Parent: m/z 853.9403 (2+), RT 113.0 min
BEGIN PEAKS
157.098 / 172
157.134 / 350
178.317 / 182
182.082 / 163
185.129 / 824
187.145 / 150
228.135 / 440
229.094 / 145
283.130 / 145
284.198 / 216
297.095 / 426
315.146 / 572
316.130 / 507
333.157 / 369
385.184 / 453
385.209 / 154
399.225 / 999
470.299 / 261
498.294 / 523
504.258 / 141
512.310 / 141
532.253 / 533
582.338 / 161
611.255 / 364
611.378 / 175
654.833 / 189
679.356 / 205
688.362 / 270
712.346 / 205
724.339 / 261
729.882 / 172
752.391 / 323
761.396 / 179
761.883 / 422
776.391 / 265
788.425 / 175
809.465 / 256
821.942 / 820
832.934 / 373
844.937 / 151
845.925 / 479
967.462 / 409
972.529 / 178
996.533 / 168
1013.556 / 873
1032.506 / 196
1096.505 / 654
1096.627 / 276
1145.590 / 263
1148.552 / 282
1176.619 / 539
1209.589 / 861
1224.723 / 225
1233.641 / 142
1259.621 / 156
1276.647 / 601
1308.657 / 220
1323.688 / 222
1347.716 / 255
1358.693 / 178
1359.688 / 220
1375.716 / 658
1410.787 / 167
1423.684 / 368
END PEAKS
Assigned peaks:
297.095	y2
611.255	y5
724.339	y6
967.462	y8
1096.505	y9
1209.589	y10
1308.657	y11
654.833	y11²⁺
1423.684	y12
712.346	y12²⁺
761.883	y13²⁺
185.129	b2
284.198	b3
399.225	b4
498.294	b5
611.378	b6
1096.627	b10
1224.723	b11
1410.787	b13
1032.506	y9-CH4SO
1145.590	y10-CH4SO
1359.688	y12-CH4SO
729.882	y13-CH4SO²⁺
157.134	a2
470.299	a5
821.942	precursor-CH4SO²⁺
844.937	precursor-H2O²⁺
Interpretation: ALVDVIEDKLKGEM[Oxidation]M
Certainty: 40%
Next best: ALVDVLEDKLKGEM[Oxidation]M 40%; ALVDVIEDKLKGEMM[Oxidation] 20%

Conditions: Organism(s): Homo sapiens. Sample conditions: method: Orbitrap Fusion Lumos, chymotrypsin digest, EThcD. The protease used was chymotrypsin. Acquired with HCD fragmentation.